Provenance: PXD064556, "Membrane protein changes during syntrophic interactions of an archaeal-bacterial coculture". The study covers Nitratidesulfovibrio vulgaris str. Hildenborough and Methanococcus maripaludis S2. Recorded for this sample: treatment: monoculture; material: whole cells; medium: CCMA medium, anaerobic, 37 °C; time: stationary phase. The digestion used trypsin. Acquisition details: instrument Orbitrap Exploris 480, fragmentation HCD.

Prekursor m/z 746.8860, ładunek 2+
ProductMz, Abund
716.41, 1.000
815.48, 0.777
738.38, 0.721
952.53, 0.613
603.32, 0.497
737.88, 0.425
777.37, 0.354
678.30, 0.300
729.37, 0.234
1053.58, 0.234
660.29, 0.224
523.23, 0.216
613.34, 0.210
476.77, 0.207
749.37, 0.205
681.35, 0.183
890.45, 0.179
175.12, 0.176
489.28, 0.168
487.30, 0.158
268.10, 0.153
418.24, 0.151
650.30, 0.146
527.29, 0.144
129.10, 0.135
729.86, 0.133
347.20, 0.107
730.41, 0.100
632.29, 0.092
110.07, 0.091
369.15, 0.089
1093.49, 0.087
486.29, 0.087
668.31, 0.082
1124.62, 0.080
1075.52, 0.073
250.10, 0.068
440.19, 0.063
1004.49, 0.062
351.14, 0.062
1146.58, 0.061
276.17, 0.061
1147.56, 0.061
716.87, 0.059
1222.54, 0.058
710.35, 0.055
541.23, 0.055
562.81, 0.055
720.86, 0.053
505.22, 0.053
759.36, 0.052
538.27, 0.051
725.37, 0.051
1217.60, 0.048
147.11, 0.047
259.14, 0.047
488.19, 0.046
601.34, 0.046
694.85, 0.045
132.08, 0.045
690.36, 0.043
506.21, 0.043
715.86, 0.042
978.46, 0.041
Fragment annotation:
- 175.12: y1
- 276.17: y2
- 347.20: y3
- 418.24: y4
- 489.28: y5
- 603.32: y6
- 716.41: y7
- 815.48: y8
- 952.53: y9
- 476.77: y9 2+
- 1053.58: y10
- 527.29: y10 2+
- 1124.62: y11
- 562.81: y11 2+
- 613.34: y12 2+
- 268.10: b2
- 369.15: b3
- 440.19: b4
- 541.23: b5
- 678.30: b6
- 777.37: b7
- 890.45: b8
- 1004.49: b9
- 1075.52: b10
- 538.27: b10 2+
- 1146.58: b11
- 1217.60: b12
- 259.14: y2-NH3
- 681.35: y13-NH3 2+
- 250.10: b2-H2O
- 351.14: b3-H2O
- 523.23: b5-H2O
- 660.29: b6-H2O
- 759.36: b7-H2O
- 650.30: a6
- 749.37: a7
- 737.88: precursor-H2O 2+
- 738.38: precursor-NH3 2+
- 110.07: immonium H
Likeliest peptide: NH(ox)TATHVINAAATR (0.75) / none of these (0.25)
Precursor neutral mass: 1491.757 Da